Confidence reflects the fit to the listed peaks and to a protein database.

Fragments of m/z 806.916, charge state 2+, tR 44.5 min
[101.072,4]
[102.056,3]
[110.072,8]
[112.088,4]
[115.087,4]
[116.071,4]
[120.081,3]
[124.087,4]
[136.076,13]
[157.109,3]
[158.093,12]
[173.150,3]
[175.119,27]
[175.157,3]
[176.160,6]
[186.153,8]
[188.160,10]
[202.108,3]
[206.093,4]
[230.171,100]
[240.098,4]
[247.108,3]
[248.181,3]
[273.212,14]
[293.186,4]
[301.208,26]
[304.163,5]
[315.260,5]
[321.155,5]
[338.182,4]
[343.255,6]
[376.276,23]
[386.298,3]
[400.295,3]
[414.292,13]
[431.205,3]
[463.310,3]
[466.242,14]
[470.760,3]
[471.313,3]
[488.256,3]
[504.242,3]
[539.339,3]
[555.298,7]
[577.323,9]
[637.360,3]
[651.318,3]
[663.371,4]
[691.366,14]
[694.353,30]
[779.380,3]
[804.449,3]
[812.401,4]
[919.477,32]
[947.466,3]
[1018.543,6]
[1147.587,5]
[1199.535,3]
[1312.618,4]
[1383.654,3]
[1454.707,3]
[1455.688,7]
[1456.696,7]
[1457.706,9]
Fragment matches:
  175.12 y1
  338.18 y2
  466.24 y3
  694.35 y5
  1199.54 y9
  1312.62 y10
  301.21 b1
  414.29 b2
  577.32 b3
  691.37 b4
  804.45 b5
  919.48 b6
  1018.54 b7
  1147.59 b8
  157.11 y1-H2O
  158.09 y1-NH3
  321.16 y2-NH3
  273.21 a1
  386.30 a2
  663.37 a4
  101.07 imm(Q)
  102.06 imm(E)
  112.09 imm(R-NH3)
  136.08 imm(Y)
  230.17 tag ion
Top candidate: (tmt)-AIM(diox)NLDVEQYR
Reliability: 90%
PTMs: a TMT 6/10/11-plex tag on the N-terminus and dioxidation on M3 | Calculated mass: 1611.8129 Da | Cleavages seen: 10 of 10 | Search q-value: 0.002 | Source protein: Glycerol-3-phosphate dehydrogenase, mitochondrial (Gpd2, Q64521) | Residues: 125-135 | Organism: Mus musculus | Observed mass: 1611.817 Da | Stretches of unproven order: none

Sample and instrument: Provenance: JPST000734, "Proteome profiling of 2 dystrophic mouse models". Organism of origin: Mus musculus. Sample conditions: strain: C57BL/6 background; material: tibialis anterior muscle; health: mixed: healthy and Duchenne muscular dystrophy models; time: 16 weeks of age; multiplexed genotypes: wild type, mdx, mdx52 (3 mice each); fraction: IEF fraction 41. Proteolysis was carried out with trypsin. How were the spectra acquired? On Q Exactive, using HCD.